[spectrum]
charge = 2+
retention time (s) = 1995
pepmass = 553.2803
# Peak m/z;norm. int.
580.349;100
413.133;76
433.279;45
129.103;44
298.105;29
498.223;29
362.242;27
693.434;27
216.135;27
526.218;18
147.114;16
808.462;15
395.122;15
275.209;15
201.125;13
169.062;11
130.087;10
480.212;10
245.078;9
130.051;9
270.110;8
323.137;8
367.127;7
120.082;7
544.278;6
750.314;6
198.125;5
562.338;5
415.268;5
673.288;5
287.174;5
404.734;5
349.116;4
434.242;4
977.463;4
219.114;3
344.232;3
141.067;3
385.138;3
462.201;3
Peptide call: (pyro)-QGEDIFASKK (99%)
Modified residues: cyclisation to pyroglutamate on the N-terminus | Chemical formula: C49H76N12O17 | Precursor mass error: +0.8 ppm | Share of listed intensity explained: 90% | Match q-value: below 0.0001 | Measured neutral mass: 1104.546 Da
Matched peaks: 147.114 y1 +K, 275.209 y2 +K, 362.242 y3 +S, 433.279 y4 +A, 580.349 y5 +F, 693.434 y6 +I, 808.462 y7 +D, 404.734 y7²⁺, 169.062 b2 +(pyro)-QG, 298.105 b3 +E, 413.133 b4 +D, 526.218 b5 +I, 673.288 b6 +F, 129.103 y1-H2O, 130.087 y1-NH3, 344.232 y3-H2O, 415.268 y4-H2O, 562.338 y5-H2O, 395.122 b4-H2O, 141.067 a2, 270.110 a3, 385.138 a4, 498.223 a5, 544.278 p-H2O²⁺, 198.125 int. SK-H2O, 216.135 int. SK, 219.114 int. FA, 245.078 int. ED, 287.174 int. ASK, 434.242 int. FASK, 120.082 immonium F

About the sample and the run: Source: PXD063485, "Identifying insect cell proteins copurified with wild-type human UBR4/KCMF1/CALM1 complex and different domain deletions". Sample species: Trichoplusia ni. The peptides result from digestion with trypsin. Fragmentation by HCD; spectra measured on Orbitrap Exploris 480.